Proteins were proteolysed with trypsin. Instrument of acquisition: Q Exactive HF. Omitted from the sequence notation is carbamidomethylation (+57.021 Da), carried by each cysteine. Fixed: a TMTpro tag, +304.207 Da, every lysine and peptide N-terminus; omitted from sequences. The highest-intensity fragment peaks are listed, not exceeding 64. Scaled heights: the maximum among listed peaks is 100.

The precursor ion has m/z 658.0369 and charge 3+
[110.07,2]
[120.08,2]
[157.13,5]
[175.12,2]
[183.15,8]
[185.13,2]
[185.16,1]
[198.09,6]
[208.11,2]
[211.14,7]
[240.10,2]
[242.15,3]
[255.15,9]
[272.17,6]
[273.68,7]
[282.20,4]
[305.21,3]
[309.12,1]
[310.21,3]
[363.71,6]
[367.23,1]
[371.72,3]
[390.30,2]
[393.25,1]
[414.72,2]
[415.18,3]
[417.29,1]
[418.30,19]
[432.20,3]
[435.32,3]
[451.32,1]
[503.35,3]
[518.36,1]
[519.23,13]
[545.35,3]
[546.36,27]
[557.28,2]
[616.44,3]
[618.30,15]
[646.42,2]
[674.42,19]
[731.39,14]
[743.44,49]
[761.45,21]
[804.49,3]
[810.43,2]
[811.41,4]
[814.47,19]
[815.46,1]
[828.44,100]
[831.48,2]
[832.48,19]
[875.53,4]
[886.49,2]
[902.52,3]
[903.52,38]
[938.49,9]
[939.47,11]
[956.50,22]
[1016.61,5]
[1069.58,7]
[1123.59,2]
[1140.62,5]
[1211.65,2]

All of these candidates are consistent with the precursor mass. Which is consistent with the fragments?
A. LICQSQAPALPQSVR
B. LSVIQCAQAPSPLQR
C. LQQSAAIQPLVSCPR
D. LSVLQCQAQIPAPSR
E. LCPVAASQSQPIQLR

Answer: C
The counts of b and y ions that match are 2 for A, 2 for B, 19 for C, 2 for D and 2 for E.

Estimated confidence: very strong, 99%
What each peak is:
ion	m/z
int AI-CO	157.13
y1	175.12
int PL-CO	183.15
int AI	185.13
int PL	211.14
int IQ	242.15
y2-NH3	255.15
y2	272.17
whole tag	305.21
int PLV	310.21
a1	390.30
y7(2+)	414.72
y3-NH3	415.18
b1	418.30
y3	432.20
a2	518.36
y4	519.23
b2	546.36
int PLVSC	557.28
y5	618.30
a3	646.42
b3	674.42
y6	731.39
b4-H2O	743.44
b4	761.45
a5	804.49
y7-H2O	810.43
y7-NH3	811.41
b5-H2O	814.47
b5-NH3	815.46
y7	828.44
b5	832.48
a6	875.53
b6-NH3	886.49
b6	903.52
y8-H2O	938.49
y8-NH3	939.47
y8	956.50
b7	1016.61
y9	1069.58
y10-NH3	1123.59
y10	1140.62
y11	1211.65